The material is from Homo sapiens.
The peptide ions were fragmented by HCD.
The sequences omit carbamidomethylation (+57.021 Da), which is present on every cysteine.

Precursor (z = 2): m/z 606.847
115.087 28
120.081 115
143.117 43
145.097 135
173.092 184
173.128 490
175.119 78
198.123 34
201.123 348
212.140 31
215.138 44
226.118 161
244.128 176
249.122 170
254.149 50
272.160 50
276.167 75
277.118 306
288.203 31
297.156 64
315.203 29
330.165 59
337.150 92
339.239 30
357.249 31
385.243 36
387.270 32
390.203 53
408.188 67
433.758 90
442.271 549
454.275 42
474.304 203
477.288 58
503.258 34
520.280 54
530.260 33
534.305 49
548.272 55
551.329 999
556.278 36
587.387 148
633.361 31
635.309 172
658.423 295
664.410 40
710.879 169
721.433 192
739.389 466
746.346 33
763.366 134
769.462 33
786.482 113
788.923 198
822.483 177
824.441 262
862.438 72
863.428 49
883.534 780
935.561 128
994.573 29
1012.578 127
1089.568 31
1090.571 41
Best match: SLEPQALSVLR
Estimated probability: 0.99
Close rivals: none found
Modifications: none | Molecular formula: C53H93N15O17 | Calculated monoisotopic mass: 1211.6874 Da | Matched intensity: 42% | Protein's organism: Homo sapiens | Order taken from the database: S1-L2
Peak identities:
a2	173.13
y1	175.12
internal PQ-CO	198.12
b2	201.12
internal PQ	226.12
internal ALS-H2O	254.15
internal ALS	272.16
y2	288.20
internal PQA	297.16
b3	330.17
y3	387.27
y8-NH3^2+	433.76
y8^2+	442.27
y4	474.30
y5	587.39
y6	658.42
y7-NH3	769.46
y7	786.48
y8	883.53
y9-H2O	994.57
y9	1012.58